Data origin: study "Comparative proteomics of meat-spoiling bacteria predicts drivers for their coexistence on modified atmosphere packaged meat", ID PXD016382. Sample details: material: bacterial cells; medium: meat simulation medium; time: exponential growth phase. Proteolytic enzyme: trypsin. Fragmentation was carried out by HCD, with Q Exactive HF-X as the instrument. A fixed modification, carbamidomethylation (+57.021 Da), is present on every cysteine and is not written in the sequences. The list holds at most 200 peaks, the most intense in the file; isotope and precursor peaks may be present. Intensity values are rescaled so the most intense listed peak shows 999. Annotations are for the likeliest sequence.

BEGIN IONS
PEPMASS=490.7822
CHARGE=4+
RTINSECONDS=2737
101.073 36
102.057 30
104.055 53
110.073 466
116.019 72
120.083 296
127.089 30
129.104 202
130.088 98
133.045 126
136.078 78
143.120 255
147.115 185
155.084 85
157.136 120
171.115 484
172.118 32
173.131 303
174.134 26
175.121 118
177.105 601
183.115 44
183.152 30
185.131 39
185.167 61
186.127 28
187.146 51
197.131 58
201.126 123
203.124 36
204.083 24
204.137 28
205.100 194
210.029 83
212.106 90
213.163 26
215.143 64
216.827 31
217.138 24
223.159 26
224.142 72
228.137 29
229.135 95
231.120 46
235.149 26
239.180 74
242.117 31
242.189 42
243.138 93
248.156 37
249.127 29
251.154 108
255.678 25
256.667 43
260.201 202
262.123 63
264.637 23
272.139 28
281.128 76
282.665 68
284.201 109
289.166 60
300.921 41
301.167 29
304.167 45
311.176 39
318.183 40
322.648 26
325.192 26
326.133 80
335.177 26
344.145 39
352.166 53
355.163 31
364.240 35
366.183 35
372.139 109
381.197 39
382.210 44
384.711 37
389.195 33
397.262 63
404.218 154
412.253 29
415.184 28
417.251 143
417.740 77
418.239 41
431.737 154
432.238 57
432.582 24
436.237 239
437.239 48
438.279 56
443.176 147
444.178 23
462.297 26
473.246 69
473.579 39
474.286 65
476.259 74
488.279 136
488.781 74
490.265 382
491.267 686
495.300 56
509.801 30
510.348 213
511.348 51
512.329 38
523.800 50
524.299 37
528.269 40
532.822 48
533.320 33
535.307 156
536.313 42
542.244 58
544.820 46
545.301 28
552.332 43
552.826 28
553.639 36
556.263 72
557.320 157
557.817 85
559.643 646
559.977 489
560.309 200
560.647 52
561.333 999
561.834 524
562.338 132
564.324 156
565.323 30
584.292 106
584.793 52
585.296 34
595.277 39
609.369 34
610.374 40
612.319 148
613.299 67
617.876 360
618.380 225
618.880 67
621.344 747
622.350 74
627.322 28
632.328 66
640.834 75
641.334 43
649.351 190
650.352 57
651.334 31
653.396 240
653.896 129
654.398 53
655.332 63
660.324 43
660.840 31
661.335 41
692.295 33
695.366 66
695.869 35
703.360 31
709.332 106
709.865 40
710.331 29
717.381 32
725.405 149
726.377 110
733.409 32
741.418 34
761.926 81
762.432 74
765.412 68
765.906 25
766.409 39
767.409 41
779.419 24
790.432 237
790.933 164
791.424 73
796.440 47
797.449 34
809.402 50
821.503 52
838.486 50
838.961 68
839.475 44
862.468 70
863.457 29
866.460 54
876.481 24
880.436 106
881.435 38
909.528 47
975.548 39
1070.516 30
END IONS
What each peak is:
y1 +K	147.115
y2 +L	260.201
y3 +H	397.262
y4 +L	510.348
y4++	255.678
y7 +PVD	821.503
y9++ +SR	532.822
y10++ +G	561.333
y11++ +I	617.876
y11+++	412.253
y12++ +A	653.396
y13++ +C	733.409
y14++ +G	761.926
y15++ +G	790.432
y16++ +P	838.961
y16+++	559.643
b2 +VA	171.115
b3 +L	284.201
b5 +PG	438.279
b6 +G	495.300
b7 +C	655.332
b8 +A	726.377
y1-H2O	129.104
y1-NH3	130.088
y2-H2O	242.189
y10-H2O++	552.332
b15-NH3++	717.381
a2	143.120
int PGG	212.106
int GSR	301.167
int LPGG	325.192
int LHL	364.240
int DLH	366.183
int PGGC	372.139
int PGGCA	443.176
int PGGCAI	556.263
immonium H	110.073
immonium C(cam)	133.045
b2 isotope	172.118
int PGGCA isotope	444.178
y4 isotope	511.348
y9++ isotope	533.320
y16+++ isotope	559.977
y16+++ 2nd isotope	560.309
y16+++ 3rd isotope	560.647
y10++ isotope	561.834
y10++ 2nd isotope	562.338
y11++ isotope	618.380
y11++ 2nd isotope	618.880
y12++ isotope	653.896
y12++ 2nd isotope	654.398
y14++ isotope	762.432
y15++ isotope	790.933
Best hit: VALPGGCAIGSRPVDLHLK
Match confidence: near certain, 99%
PTMs: only the fixed ones
Formula: C86H146N26O24S
Calculated mass: 1959.0724 Da
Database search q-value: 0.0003
Observed mass: 1959.100 Da
Order not shown by the fragments: V1-A2, S11-R12, P13-D15
Another precursor seems to contribute: M(ox)GHHLNINVFNR, charge 3, m/z 489.92; its peaks: y1 175.121, y2 289.166, y3 436.237, y4 535.307, y5 649.351, y7 876.481